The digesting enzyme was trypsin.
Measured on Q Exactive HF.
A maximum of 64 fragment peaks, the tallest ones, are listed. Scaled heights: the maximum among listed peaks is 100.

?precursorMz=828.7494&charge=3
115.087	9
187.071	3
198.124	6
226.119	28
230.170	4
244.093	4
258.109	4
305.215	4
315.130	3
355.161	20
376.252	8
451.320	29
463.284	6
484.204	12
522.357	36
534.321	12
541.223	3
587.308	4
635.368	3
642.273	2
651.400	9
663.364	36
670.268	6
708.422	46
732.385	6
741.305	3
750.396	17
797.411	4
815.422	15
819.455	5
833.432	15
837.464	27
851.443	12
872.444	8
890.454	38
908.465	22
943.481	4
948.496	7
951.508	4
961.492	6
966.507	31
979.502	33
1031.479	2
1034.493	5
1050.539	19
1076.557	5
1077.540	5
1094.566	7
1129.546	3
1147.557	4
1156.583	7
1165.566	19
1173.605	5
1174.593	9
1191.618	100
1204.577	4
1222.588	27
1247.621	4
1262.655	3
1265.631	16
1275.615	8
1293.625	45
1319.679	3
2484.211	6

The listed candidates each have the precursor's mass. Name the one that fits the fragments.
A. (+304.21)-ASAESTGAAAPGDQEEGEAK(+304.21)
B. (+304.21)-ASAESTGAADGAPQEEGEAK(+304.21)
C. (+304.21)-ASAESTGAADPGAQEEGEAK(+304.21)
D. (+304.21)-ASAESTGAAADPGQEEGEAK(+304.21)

The answer is B. The matched b and y ions number 16 for A, 22 for B, 18 for C and 16 for D.

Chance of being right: 99%
Fragment assignments: 451.320 y(1); 522.357 y(2); 651.400 y(3); 708.422 y(4); 837.464 y(5); 966.507 y(6); 1094.566 y(7); 1191.618 y(8); 1262.655 y(9); 1319.679 y(10); 376.252 b(1); 463.284 b(2); 534.321 b(3); 663.364 b(4); 750.396 b(5); 851.443 b(6); 908.465 b(7); 979.502 b(8); 1050.539 b(9); 1165.566 b(10); 1222.588 b(11); 1293.625 b(12); 819.455 y(5)-H2O; 948.496 y(6)-H2O; 1076.557 y(7)-H2O; 1077.540 y(7)-NH3; 1173.605 y(8)-H2O; 1174.593 y(8)-NH3; 587.308 y(8)-H2O(2+); 732.385 b(5)-H2O; 833.432 b(6)-H2O; 890.454 b(7)-H2O; 961.492 b(8)-H2O; 1147.557 b(10)-H2O; 1204.577 b(11)-H2O; 1275.615 b(12)-H2O; 635.368 a(4); 951.508 a(8); 1265.631 a(12); 187.071 internal AD; 198.124 internal PQ-CO; 226.119 internal PQ; 244.093 internal ADG; 258.109 internal QE; 315.130 internal GAAD; 355.161 internal PQE; 484.204 internal PQEE; 541.223 internal PQEEG; 670.268 internal PQEEGE; 305.215 whole tag